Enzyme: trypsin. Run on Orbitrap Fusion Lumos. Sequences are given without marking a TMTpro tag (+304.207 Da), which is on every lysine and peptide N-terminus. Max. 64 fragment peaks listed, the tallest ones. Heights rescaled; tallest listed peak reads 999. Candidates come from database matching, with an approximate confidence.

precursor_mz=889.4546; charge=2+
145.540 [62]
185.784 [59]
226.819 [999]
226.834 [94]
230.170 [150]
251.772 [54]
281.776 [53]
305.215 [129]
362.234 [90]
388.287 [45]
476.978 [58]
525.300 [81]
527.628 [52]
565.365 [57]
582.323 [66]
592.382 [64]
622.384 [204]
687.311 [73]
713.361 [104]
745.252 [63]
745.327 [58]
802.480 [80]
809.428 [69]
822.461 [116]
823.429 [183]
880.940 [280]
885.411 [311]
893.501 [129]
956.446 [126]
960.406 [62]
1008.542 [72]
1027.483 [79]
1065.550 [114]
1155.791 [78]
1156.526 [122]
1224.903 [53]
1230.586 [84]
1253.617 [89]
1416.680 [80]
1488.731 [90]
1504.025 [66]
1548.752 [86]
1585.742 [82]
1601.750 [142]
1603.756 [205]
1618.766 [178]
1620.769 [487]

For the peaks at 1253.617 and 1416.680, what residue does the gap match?
Observed difference: 163.063. Matching residue: tyrosine (Y). Residue mass: 163.063.

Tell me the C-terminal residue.
Asparagine, written N.

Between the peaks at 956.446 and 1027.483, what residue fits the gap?
A gap of 71.037 fits alanine (A), residue mass 71.037.

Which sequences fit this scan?
GYGMGDAAEGKN [99%]

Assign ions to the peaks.
885.411 b6, 880.940 precursor-NH3(2+), 622.384 y3, 823.429 b11(2+), 893.501 y6, 305.215 whole tag, 956.446 b7, 1156.526 b9, 822.461 y5, 1065.550 y8, 713.361 b4, 362.234 b1, 1253.617 y10, 525.300 b2, 1416.680 y11, 1027.483 b8, 582.323 b3, 565.365 y2

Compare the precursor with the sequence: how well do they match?
Calculation gives m/z 889.4554, hence an error of -0.9 ppm.

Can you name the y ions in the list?
y2, y3, y5, y6, y8, y10 and y11.

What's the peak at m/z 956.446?
It is b7 at m/z 956.446: the first 7 residues (GYGMGDA), charge 1+.